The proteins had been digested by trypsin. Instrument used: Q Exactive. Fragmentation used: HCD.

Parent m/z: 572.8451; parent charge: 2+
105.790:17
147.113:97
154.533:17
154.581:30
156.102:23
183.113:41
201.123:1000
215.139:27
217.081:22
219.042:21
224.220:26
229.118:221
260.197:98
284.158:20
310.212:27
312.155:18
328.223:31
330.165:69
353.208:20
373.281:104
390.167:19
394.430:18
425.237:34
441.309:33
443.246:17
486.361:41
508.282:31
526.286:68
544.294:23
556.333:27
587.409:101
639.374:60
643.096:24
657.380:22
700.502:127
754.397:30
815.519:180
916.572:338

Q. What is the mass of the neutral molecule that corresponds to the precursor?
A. M = (m/z − 1.00728) × 2 = 1143.676 Da.

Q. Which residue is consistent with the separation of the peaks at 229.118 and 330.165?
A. The spacing of 101.047 matches threonine (T), whose residue mass is 101.048.

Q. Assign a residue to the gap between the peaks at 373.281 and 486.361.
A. The gap amounts to 113.080; the matching residue is leucine or isoleucine (L/I) at residue mass 113.084.

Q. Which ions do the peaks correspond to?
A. 147.11 (y1), 201.12 (a2), 215.14 (LT internal), 217.08 (TD internal), 229.12 (b2), 260.20 (y2), 310.21 (LTI-H2O internal), 312.16 (b3-H2O), 328.22 (LTI internal), 330.17 (b3), 373.28 (y3), 441.31 (LTIL internal), 486.36 (y4), 587.41 (y5), 700.50 (y6), 754.40 (b7-H2O), 815.52 (y7), 916.57 (y8)

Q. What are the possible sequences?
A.
* DLTDLTILIK (confidence 0.99)

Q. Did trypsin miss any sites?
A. No missed cleavages.

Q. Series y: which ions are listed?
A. y1, y2, y3, y4, y5, y6, y7 and y8.

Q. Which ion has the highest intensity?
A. The ion a2 accounts for m/z 201.123: the first 2 residues (DL), charge 1+, minus CO.